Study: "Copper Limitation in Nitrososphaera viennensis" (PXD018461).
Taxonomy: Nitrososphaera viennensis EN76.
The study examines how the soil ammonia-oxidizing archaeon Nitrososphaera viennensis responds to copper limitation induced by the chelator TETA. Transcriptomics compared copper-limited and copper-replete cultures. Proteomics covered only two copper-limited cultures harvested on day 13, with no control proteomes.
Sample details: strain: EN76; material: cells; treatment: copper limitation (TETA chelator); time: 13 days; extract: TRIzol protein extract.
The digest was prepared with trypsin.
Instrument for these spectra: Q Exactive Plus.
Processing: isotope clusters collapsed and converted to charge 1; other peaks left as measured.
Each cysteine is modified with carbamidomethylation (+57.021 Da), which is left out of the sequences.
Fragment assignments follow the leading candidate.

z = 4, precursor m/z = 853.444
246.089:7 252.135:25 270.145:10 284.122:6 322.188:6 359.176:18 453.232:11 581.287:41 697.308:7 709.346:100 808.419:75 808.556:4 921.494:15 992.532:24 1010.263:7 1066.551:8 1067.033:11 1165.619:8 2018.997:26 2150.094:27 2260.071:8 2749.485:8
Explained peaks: 322.188 y2 +FR, 453.232 y3 +M, 581.287 y4 +Q, 709.346 y5 +Q, 808.419 y6 +V, 921.494 y7 +L, 992.532 y8 +A, 246.089 b2 +NM, 359.176 b3 +L, 2150.094 b20, 2018.997 b19-H2O, 1066.551 b20-H2O^2, 1067.033 b20-NH3^2, 252.135 int(PTA-H2O), 270.145 int(PTA)
Match: NMLKDLELANDTAQAHGITLPTAALVQQMFR (probable, 90%)
PTMs: none
Molecular formula: C148H244N42O46S2
Backbone bonds with an ion: 10 of 30
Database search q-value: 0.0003
Taxon: Nitrososphaera viennensis
Order not fixed by the main ion series: N1-M2, K4-L20, P21-A23, F30-R31